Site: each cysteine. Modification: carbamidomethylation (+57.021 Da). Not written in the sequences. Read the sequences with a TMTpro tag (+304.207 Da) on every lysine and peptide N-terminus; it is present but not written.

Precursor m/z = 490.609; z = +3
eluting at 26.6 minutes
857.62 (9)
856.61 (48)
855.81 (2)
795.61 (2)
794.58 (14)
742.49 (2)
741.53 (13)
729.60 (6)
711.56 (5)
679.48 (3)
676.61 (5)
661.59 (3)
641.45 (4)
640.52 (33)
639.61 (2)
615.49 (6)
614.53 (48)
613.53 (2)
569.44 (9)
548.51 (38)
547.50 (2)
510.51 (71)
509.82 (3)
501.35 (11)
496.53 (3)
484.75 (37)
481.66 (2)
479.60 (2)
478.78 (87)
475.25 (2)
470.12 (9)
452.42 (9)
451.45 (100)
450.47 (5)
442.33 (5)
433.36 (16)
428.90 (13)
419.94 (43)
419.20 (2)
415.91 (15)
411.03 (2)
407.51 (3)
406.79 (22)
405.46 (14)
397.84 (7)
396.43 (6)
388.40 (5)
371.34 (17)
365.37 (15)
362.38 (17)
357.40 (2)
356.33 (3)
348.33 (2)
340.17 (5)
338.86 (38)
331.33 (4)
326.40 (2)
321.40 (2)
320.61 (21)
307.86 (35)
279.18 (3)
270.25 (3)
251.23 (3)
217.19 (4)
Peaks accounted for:
451.45,y1
614.53,y2
307.86,y2 2+
729.60,y3
365.37,y3 2+
415.91,y4 2+
569.44,b2
640.52,b3
741.53,b4
371.34,b4 2+
856.61,b5
428.90,b5 2+
510.51,b6 2+
433.36,y1-H2O
711.56,y3-H2O
362.38,b4-H2O 2+
419.94,b5-H2O 2+
501.35,b6-H2O 2+
484.75,prec-H2O 3+
452.42,y1 iso1
615.49,y2 iso1
641.45,b3 iso1
742.49,b4 iso1
857.62,b5 iso1
Candidate peptides: {"TYATDYK": "99%"}
PTMs: only the fixed ones
Chemical formula: C55[13C]14H106N10[15N]4O20
Explained intensity: 63%
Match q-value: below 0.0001
Organism: Homo sapiens
Observed mass: 1468.805 Da
Order taken from the database: T1-Y2

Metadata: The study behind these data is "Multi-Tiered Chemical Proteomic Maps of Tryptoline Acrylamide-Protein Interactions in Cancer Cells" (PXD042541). Organism(s): Homo sapiens. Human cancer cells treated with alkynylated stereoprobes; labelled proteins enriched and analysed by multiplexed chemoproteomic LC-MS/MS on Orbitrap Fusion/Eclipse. Recorded for this sample: strain: Ramos; material: cells. The digest was prepared with trypsin. Precursor fragmentation: CID. Fragment tolerance: 0.5 m/z.